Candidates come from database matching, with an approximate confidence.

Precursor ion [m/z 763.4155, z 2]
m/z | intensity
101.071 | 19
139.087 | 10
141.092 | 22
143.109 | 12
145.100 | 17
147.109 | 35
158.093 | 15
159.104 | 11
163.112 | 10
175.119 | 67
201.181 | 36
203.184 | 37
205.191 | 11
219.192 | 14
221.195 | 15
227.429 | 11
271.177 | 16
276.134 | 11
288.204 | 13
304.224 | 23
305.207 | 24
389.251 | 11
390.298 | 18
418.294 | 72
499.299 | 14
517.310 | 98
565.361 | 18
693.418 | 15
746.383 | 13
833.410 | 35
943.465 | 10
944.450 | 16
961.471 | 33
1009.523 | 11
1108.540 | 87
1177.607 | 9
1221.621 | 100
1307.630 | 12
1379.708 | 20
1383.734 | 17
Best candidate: (+304.21)-LFQSNDQTLR, 99%
PTMs: an iTRAQ 8-plex tag on the N-terminus; Chemical formula: C59[13C]7H108N19[15N]O21; Calculated monoisotopic mass: 1524.8203 Da; Explained intensity: 67%; Backbone bonds with an ion: 8 of 9
Assignments:
* 101.071 = immonium Q
* 158.093 = y1-NH3
* 175.119 = y1
* 271.177 = y2-NH3
* 276.134 = int FQ
* 288.204 = y2
* 389.251 = y3
* 390.298 = a1
* 418.294 = b1
* 499.299 = y4-H2O
* 517.310 = y4
* 565.361 = b2
* 693.418 = b3
* 746.383 = y6
* 833.410 = y7
* 943.465 = y8-H2O
* 944.450 = y8-NH3
* 961.471 = y8
* 1009.523 = b6
* 1108.540 = y9
* 1221.621 = b8-NH3

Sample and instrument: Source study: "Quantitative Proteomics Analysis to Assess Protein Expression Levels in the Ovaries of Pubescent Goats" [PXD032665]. Organism(s): Capra hircus. Conditions of this sample: strain: Anhui white goat; material: ovary; itraq mix: prepubertal and pubertal ovaries. Proteolytic enzyme: trypsin. What were the spectra measured on? Q Exactive HF.